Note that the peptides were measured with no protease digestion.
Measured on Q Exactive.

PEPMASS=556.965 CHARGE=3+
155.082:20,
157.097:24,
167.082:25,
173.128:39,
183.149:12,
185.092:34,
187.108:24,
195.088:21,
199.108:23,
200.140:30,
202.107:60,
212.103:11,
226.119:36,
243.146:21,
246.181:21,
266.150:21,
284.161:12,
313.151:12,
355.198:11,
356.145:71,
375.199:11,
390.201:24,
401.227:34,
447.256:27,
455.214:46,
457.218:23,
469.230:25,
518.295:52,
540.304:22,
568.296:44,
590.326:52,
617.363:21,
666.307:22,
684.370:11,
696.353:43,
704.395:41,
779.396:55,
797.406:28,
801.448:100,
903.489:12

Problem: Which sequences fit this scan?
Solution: LPEEVQTAPSVASNKV (near certain, 99%)

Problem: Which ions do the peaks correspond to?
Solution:
mz,ion
801.448,y8
356.145,int. PEE
779.396,b7-H2O
518.295,y5
455.214,int. PEEV
568.296,b5
696.353,b6
704.395,y7
401.227,y8++
185.092,int. PS
797.406,b7
447.256,y4
167.082,int. PS-H2O
469.230,b4
157.097,int. PS-CO
187.108,int. SV
540.304,a5
617.363,y6
243.146,int. NK
246.181,y2
266.150,int. PSV-H2O
284.161,int. PSV
183.149,a2
355.198,int. APSV

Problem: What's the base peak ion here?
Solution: m/z: 801.448 | Ion: y8 | Description: the last 8 residues (PSVASNKV), charge 1+